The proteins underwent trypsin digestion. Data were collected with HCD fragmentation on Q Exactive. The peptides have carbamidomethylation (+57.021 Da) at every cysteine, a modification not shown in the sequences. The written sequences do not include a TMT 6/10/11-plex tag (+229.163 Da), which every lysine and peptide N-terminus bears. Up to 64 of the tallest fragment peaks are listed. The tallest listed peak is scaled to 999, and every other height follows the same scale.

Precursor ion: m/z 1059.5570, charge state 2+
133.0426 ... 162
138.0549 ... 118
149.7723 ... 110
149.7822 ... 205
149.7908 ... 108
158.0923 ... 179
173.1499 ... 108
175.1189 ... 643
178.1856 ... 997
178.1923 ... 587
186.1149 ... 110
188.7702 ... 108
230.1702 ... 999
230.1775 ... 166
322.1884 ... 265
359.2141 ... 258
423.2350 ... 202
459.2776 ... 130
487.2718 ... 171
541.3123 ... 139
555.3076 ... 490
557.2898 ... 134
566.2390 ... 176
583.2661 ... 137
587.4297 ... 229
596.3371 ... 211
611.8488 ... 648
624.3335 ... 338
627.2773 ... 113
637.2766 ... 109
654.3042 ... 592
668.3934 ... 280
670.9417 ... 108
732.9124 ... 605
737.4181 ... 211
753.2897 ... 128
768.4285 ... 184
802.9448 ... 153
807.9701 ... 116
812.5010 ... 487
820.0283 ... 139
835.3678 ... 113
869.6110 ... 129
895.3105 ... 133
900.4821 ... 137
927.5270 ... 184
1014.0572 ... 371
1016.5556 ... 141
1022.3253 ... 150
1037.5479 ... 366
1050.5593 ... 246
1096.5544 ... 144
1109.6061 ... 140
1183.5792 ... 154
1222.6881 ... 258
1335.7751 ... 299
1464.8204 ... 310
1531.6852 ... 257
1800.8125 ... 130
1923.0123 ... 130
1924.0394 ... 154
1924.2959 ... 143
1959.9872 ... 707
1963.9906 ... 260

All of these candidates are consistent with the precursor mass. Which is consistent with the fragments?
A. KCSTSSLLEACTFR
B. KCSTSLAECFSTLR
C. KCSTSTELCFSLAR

Candidate A, KCSTSSLLEACTFR.

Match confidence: 0.99
Identified fragments:
- imm C(cam), 133.0426
- y_1-NH3, 158.0923
- y_1, 175.1189
- whole tag, 230.1702
- y_2, 322.1884
- y_3, 423.2350
- y_4-NH3, 566.2390
- y_4, 583.2661
- b_1, 587.4297
- b_7(2+), 611.8488
- y_5-NH3, 637.2766
- y_5, 654.3042
- b_8(2+), 668.3934
- b_9(2+), 732.9124
- b_10(2+), 768.4285
- precursor-H2O(2+), 1050.5593
- y_9, 1096.5544
- b_6, 1109.6061
- y_10, 1183.5792
- b_7, 1222.6881
- b_8, 1335.7751
- b_9, 1464.8204
- y_13, 1531.6852